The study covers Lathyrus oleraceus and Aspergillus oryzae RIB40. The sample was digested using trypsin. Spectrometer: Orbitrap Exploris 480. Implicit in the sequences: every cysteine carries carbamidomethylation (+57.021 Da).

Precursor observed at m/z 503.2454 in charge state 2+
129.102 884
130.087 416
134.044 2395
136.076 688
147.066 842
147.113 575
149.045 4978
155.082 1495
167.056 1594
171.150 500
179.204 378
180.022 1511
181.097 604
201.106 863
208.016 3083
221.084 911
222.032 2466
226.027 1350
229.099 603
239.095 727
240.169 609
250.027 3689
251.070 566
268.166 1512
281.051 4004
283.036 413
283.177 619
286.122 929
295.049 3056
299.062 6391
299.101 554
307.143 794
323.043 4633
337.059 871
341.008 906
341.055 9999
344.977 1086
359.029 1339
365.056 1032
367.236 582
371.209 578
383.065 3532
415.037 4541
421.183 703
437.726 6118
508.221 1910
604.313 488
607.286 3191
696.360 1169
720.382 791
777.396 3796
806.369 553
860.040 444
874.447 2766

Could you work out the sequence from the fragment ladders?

The 2+ precursor at m/z 503.2454 corresponds to a neutral mass of 1004.476 Da.

y series | from C-terminus | start H2O + H+ (19.018):
y1 147.113: +128.095 = K
y2 307.143: +160.030 = C(+57.02)
y3 421.183: +114.040 = N
y4 508.221: +87.038 = S
y5 607.286: +99.065 = V
y6 720.382: +113.096 = L/I
y7 777.396: +57.014 = G
y8 874.447: +97.051 = P
Remainder from the last y ion to MH+: 131.04 = M

Series: b; read from: N-terminus; start: a proton (1.007):
b2 229.099: +228.092 = a gap that may be D + L/I, or E + V, or M + P, or N + N (this step gives no order)
b3 286.122: +57.023 = G

The matched peptide is MPGIVSNCK, calculated mass 1004.478 Da. The masses do not tell L from I, so that choice is not read from the ladders.

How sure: 0.99
Assignments:
* 437.726 = y8 2+
* 777.396 = y7
* 607.286 = y5
* 874.447 = y8
* 508.221 = y4
* 268.166 = int PGI
* 286.122 = b3
* 129.102 = y1-H2O
* 201.106 = a2
* 307.143 = y2
* 720.382 = y6
* 421.183 = y3
* 229.099 = b2
* 367.236 = int PGIV
* 147.113 = y1
* 130.087 = y1-NH3